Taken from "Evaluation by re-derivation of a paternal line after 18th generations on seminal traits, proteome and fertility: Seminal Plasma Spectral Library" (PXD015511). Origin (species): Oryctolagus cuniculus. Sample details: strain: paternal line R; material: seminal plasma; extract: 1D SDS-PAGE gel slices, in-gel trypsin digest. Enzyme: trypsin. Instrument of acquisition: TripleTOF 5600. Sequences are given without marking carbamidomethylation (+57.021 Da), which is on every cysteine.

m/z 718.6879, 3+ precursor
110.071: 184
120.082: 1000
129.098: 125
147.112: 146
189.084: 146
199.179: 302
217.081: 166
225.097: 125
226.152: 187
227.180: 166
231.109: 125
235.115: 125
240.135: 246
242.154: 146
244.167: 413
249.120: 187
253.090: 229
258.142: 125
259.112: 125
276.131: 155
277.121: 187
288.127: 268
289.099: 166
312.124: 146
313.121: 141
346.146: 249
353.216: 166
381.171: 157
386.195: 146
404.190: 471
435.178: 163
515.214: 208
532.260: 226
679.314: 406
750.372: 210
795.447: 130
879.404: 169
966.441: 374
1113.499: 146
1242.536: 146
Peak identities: 147.112 y1 +K | 244.167 y2 +P | 404.190 y3 +C | 532.260 y4 +Q | 679.314 y5 +F | 750.372 y6 +A | 879.404 y7 +E | 966.441 y8 +S | 1113.499 y9 +F | 1242.536 y10 +E | 227.180 b2 +II | 353.216 b4-H2O | 795.447 b8-H2O | 199.179 a2 | 217.081 int. SE | 289.099 int. QC | 120.082 Imm-F
Hits:
1. IIGSLQNSVEFSEAFQCPK	almost certain
Modifications: only the fixed ones | Molecular formula: C95H148N24O31S | Theoretical neutral mass: 2153.0463 Da | Share of listed intensity explained: 55% | Protein: Neprilysin (MME, P08049) | Order not shown by the fragments: G3-V9